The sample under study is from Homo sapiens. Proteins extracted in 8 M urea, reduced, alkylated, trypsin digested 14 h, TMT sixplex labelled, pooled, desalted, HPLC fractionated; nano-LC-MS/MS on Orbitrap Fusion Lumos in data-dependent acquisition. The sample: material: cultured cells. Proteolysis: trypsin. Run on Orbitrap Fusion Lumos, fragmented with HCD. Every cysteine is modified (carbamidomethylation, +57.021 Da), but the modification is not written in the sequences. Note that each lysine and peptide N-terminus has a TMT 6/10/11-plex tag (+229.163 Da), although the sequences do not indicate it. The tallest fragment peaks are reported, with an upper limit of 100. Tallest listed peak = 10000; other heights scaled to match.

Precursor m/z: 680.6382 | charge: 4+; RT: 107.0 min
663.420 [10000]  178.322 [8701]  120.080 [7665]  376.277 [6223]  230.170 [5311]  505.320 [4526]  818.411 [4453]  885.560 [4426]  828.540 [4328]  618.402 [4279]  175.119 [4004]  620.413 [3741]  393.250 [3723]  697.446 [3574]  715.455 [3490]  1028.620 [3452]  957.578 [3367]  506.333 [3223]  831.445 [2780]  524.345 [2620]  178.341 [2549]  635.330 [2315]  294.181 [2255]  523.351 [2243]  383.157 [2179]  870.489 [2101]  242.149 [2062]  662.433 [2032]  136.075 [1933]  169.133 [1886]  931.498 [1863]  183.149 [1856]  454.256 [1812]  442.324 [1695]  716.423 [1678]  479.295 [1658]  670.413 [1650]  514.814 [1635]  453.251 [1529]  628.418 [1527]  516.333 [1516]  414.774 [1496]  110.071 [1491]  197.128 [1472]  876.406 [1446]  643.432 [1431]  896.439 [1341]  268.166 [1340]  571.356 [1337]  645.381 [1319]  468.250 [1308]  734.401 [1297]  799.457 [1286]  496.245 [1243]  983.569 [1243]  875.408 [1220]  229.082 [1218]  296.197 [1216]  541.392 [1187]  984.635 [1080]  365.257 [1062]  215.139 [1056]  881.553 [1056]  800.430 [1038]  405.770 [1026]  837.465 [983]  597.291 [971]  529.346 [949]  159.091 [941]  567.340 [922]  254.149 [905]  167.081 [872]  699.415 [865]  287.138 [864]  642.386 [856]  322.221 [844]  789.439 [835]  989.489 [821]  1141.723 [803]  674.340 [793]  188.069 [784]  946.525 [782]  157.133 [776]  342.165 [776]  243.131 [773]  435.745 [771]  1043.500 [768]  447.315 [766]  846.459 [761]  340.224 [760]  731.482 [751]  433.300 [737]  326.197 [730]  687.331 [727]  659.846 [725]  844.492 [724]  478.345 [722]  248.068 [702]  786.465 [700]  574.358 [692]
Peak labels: 376.277 is y1+ +K; 505.320 is y2+ +E; 618.402 is y3+ +I; 731.482 is y4+ +I; 414.774 is y5++ +P; 885.560 is y6+ +G; 984.635 is y7+ +V; 846.459 is y13++; 442.324 is b2+ +LV; 541.392 is b3+ +V; 628.418 is b4+ +S; 715.455 is b5+ +S; 828.540 is b6+ +L; 957.578 is b7+ +E; 1028.620 is b8+ +A; 405.770 is y5-H2O++; 837.465 is y13-H2O++; 697.446 is b5-H2O+; 254.149 is internal VGP; 268.166 is internal GPI; 120.080 is immonium F; 230.170 is intact tag
Best candidate: LVVSSLEALESCFAVGPIIEK - 0.99
Elemental formula: C118[13C]8H209N25[15N]2O36S; Precursor error: -1.7 ppm; Intensity explained: 33%; Cleavages seen: 14 of 20; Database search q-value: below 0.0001; Protein match: E3 ubiquitin-protein ligase UBR4 (UBR4, Q5T4S7); Observed mass: 2718.524 Da; Residues whose order the peaks leave open: L1-V2, L9-A14